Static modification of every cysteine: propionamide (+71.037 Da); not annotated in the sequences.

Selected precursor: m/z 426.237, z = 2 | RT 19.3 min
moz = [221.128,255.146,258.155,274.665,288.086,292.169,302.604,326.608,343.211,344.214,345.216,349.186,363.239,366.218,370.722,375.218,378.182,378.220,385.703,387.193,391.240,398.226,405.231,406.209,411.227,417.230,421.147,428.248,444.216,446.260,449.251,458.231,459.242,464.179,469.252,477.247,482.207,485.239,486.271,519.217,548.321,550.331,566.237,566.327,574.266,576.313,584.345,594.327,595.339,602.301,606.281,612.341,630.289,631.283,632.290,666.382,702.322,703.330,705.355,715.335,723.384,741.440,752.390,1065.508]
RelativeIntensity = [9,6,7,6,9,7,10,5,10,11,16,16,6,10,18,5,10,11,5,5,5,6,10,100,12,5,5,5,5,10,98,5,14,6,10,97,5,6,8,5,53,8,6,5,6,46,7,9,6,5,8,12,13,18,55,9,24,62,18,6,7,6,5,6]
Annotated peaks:
b3: 349.186
y3: 375.218
b4: 406.209
precursor-H2O++: 417.230
y4-H2O: 428.248
y4: 446.260
a5: 449.251
b5: 477.247
b6: 606.281
b7: 705.355
Ranked matches:
1. GKYGAEVK (90%)
PTMs: none
Chemical formula: C38H62N10O12
Backbone bonds with an ion: 5 of 7
Order not shown by the fragments: G1-Y3

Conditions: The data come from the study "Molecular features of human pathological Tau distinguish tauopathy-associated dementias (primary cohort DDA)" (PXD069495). Derived from Homo sapiens. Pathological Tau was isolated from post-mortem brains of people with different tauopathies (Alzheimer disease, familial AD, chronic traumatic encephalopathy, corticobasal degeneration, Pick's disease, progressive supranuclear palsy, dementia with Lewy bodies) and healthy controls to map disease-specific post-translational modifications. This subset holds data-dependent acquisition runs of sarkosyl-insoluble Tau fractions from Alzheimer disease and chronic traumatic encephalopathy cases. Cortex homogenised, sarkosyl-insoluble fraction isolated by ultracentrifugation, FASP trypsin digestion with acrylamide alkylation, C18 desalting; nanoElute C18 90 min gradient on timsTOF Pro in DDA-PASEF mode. The sample: material: cerebral cortex; clinical group: chronic traumatic encephalopathy; extract: sarkosyl-insoluble fraction. Protein digestion was performed with trypsin. Instrument | timsTOF Pro.